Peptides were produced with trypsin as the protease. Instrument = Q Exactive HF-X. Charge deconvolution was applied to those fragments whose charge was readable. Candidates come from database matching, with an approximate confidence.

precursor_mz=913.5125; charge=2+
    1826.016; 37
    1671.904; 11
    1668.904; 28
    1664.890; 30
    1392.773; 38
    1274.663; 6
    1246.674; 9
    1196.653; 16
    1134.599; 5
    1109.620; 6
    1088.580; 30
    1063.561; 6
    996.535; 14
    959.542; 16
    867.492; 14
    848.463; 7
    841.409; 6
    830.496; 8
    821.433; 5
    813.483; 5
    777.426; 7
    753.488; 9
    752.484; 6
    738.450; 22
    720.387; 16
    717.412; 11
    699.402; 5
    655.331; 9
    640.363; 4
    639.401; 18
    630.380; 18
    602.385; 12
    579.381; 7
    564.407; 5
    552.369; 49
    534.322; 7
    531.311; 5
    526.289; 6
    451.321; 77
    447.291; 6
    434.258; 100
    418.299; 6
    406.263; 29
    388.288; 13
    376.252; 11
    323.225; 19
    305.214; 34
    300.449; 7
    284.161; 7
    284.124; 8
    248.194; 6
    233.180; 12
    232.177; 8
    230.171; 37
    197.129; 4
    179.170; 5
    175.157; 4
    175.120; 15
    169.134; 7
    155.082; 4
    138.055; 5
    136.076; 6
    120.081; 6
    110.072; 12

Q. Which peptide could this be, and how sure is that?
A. (+304.21)-EPVSLEEWTK(+304.21), probability 0.99

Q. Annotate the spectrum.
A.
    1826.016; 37 [parent]
    1671.904; 11 [?]
    1668.904; 28 [?]
    1664.890; 30 [?]
    1392.773; 38 [y9]
    1274.663; 6 [b8]
    1246.674; 9 [a8]
    1196.653; 16 [y7]
    1134.599; 5 [?]
    1109.620; 6 [y6]
    1088.580; 30 [b7]
    1063.561; 6 [?]
    996.535; 14 [y5]
    959.542; 16 [b6]
    867.492; 14 [y4]
    848.463; 7 [?]
    841.409; 6 [?]
    830.496; 8 [b5]
    821.433; 5 [?]
    813.483; 5 [?]
    777.426; 7 [?]
    753.488; 9 [?]
    752.484; 6 [?]
    738.450; 22 [y3]
    720.387; 16 [?]
    717.412; 11 [b4]
    699.402; 5 [b4-H2O]
    655.331; 9 [internal PVSLEE]
    640.363; 4 [?]
    639.401; 18 [?]
    630.380; 18 [b3]
    602.385; 12 [a3]
    579.381; 7 [?]
    564.407; 5 [?]
    552.369; 49 [y2]
    534.322; 7 [?]
    531.311; 5 [b2]
    526.289; 6 [internal PVSLE]
    451.321; 77 [y1]
    447.291; 6 [?]
    434.258; 100 [b1]
    418.299; 6 [?]
    406.263; 29 [a1]
    388.288; 13 [?]
    376.252; 11 [?]
    323.225; 19 [?]
    305.214; 34 [whole tag]
    300.449; 7 [?]
    284.161; 7 [internal PVS]
    284.124; 8 [?]
    248.194; 6 [?]
    233.180; 12 [?]
    232.177; 8 [?]
    230.171; 37 [?]
    197.129; 4 [internal PV]
    179.170; 5 [?]
    175.157; 4 [?]
    175.120; 15 [?]
    169.134; 7 [internal PV-CO]
    155.082; 4 [?]
    138.055; 5 [?]
    136.076; 6 [?]
    120.081; 6 [?]
    110.072; 12 [?]